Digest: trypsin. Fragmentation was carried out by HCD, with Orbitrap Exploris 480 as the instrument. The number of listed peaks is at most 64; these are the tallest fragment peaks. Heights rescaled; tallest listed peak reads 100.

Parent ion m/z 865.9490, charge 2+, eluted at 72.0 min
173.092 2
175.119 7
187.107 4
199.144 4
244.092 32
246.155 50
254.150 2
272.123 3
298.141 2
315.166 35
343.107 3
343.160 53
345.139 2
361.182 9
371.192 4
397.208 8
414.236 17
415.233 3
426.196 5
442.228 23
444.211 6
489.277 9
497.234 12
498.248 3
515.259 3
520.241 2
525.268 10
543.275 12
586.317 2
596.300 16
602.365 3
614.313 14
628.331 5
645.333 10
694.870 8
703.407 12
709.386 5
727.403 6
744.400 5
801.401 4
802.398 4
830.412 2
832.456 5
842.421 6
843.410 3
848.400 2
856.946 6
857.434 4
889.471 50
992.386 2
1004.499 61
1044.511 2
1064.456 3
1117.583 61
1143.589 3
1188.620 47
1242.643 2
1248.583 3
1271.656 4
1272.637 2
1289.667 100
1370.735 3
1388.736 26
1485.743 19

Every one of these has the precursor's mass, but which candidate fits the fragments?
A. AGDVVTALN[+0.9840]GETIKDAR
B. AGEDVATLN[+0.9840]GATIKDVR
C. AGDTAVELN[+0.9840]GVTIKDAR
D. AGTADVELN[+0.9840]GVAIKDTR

Choice A (AGDVVTALN[+0.9840]GETIKDAR). The b and y ions that match come to 24 for A, 1 for B, 12 for C and 2 for D.

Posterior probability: 0.99
Peak identities:
173.092  internal-TA
175.119  y1
199.144  internal-VV
244.092  b3
246.155  y2
272.123  internal-GDV
315.166  a4
343.160  b4
361.182  y3
371.192  internal-GDVV
414.236  a5
442.228  b5
489.277  y4
525.268  b6-H2O
543.275  b6
586.317  a7
596.300  b7-H2O
602.365  y5
614.313  b7
645.333  y12^2
694.870  y13^2
703.407  y6
709.386  b8-H2O
727.403  b8
744.400  y14^2
832.456  y7
842.421  b9
856.946  precursor-H2O^2
857.434  precursor-NH3^2
889.471  y8
1004.499  y9
1117.583  y10
1188.620  y11
1271.656  y12-H2O
1272.637  y12-NH3
1289.667  y12
1388.736  y13
1485.743  b15